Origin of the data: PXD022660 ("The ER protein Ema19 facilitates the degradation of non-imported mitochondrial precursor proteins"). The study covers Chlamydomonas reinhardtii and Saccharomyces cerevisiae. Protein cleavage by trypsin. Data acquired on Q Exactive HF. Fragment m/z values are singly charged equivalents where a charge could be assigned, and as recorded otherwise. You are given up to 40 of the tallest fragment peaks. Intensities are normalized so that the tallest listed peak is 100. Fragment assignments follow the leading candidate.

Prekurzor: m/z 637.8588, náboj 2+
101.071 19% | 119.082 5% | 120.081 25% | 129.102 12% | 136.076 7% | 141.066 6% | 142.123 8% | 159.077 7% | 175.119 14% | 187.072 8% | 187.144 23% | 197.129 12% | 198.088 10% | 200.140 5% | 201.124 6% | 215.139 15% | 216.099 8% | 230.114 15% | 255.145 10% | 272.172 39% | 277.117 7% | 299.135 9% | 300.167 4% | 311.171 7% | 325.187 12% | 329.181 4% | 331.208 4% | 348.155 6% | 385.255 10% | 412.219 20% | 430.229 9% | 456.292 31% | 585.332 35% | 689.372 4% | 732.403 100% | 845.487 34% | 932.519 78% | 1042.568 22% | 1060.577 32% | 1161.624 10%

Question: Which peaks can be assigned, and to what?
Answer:
y1	175.12
y2	272.17
y3	385.26
y4	456.29
y5	585.33
y6	732.40
y7	845.49
y8	932.52
y9	1060.58
y10	1161.62
b2	215.14
b4	430.23
y2-NH3	255.15
y9-H2O	1042.57
b2-H2O	197.13
b3-H2O	325.19
b4-H2O	412.22
a2	187.14
int(QS-H2O)	198.09
int(SI)	201.12
int(QS)	216.10
int(TQ)	230.11
int(FE)	277.12
int(QSI-H2O)	311.17
int(QSI)	329.18
int(FEA)	348.16
imm. Q	101.07
imm. F	120.08

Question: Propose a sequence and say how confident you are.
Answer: ITQSIFEAIPR [confident]

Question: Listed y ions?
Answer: y1, y2, y3, y4, y5, y6, y7, y8, y9 and y10.

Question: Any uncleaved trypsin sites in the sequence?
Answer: It has none.

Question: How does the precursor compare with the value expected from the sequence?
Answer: Taking 637.8588 as the calculated m/z, the error equals 0.0 ppm.